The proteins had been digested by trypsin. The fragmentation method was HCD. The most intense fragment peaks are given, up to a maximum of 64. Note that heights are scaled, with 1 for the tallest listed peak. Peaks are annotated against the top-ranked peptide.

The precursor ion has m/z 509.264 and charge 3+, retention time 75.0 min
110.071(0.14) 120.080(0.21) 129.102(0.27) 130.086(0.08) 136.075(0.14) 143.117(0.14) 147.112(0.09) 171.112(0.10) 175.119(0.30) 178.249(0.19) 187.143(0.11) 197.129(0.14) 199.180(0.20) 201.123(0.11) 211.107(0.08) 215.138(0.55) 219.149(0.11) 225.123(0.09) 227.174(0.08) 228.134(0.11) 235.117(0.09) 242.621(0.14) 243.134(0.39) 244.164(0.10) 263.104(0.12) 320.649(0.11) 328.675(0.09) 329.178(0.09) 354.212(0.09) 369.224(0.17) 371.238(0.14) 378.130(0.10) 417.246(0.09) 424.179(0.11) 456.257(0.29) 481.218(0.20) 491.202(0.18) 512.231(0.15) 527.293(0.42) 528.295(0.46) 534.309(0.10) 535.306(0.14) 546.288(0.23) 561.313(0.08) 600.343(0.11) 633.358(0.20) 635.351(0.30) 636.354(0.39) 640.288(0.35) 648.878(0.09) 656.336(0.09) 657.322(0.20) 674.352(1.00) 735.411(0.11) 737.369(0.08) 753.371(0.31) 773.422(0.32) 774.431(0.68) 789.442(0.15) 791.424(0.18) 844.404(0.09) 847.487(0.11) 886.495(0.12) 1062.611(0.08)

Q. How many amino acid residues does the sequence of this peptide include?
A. 12 residues in total.

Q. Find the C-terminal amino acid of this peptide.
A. Arginine, written R.

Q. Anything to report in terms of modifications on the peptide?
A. Yep: oxidation on M1.

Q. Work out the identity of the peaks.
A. 674.352 = y5, 640.288 = b5, 773.422 = y6, 753.371 = b6, 175.119 = y1, 546.288 = y4, 657.322 = y5-NH3, 512.231 = b4, 110.071 = H immonium, 886.495 = y7, 320.649 = b5 2+, 656.336 = y5-H2O, 328.675 = y5-H2O 2+, 417.246 = y3

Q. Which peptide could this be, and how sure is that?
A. M(ox)HNIQLVQEIER, probability 0.99